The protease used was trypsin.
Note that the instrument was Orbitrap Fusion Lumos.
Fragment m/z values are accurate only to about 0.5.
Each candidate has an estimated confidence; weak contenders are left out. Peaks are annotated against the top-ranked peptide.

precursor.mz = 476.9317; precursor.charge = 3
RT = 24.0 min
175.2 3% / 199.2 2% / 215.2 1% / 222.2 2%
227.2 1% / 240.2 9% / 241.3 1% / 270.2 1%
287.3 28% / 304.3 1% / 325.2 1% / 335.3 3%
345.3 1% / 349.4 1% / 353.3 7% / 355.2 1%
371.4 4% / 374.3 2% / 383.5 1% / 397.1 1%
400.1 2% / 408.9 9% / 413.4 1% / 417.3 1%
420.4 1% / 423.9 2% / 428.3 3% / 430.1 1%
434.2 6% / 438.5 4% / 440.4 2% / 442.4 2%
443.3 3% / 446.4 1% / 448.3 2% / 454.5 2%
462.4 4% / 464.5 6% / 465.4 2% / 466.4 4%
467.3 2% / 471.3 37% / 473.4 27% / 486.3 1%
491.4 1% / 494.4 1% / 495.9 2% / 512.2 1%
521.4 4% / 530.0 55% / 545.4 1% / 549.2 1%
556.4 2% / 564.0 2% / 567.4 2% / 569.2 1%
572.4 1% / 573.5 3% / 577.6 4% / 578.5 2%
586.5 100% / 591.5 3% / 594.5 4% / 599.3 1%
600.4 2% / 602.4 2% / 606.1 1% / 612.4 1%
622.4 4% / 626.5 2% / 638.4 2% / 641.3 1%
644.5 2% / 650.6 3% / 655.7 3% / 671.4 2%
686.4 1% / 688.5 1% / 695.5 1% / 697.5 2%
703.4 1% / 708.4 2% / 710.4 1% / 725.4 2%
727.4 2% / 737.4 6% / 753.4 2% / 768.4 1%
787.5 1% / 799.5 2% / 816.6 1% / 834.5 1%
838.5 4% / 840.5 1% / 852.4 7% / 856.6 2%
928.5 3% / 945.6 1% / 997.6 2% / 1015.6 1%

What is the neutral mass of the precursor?
With 1.00728 as the proton mass, (m/z − 1.00728) × 3 = 1427.773 Da.

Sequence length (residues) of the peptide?
11 amino acid residues.

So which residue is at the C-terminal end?
Arginine (R)

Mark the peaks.
y1 +R 175.2
y4 +IRE 573.5
y4^2 287.3
y6^2 +QD 408.9
y7^2 +E 473.4
y8^2 +I 530.0
y9^2 +L 586.5
y10^2 +K 650.6
b7 856.6
y3-17 443.3
y7-17 928.5
b2-18 240.2
b3-18 353.3
b4-18 466.4
b7-18 838.5
precursor-18^3 471.3

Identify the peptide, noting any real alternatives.
EKLIEQDIRER [99%]

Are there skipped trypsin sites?
The number of missed sites is 2: after K2 and R9.

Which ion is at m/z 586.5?
The peak at m/z 586.5 is assigned to y9^2, which represents the last 9 residues (LIEQDIRER), charge 2+.

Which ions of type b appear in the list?
b7.